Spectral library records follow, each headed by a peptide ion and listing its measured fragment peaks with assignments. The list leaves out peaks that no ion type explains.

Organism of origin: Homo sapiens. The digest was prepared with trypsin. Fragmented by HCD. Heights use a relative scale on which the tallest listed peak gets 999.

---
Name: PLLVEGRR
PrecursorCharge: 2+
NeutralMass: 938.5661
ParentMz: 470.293
mz_values: [112.09,158.09,175.12,183.15,199.18,211.15,227.18,308.68,324.23,343.17,365.22,371.22,388.24,395.30,421.77,423.30,442.25,461.29,461.78,499.28,500.26,517.29,598.35,599.33,616.36,711.43,712.42,729.44,765.47,825.50,842.53]
intensity_values: [54,37,672,999,43,858,34,54,317,51,244,94,183,66,208,61,56,83,136,69,155,170,84,195,210,91,364,187,106,130,49]
assignment: ["immonium R-NH3","y1-NH3","y1","a2","int LL-CO","b2","int LL","y5++","b3","int EGR","y6++","y3-NH3","y3","a4","y7++","b4","int VEGR","parent-H2O++","parent-NH3++","y4-H2O","y4-NH3","y4","y5-H2O","y5-NH3","y5","y6-H2O","y6-NH3","y6","b7","y7-NH3","y7"]
Confidence in the match: almost certain, 99%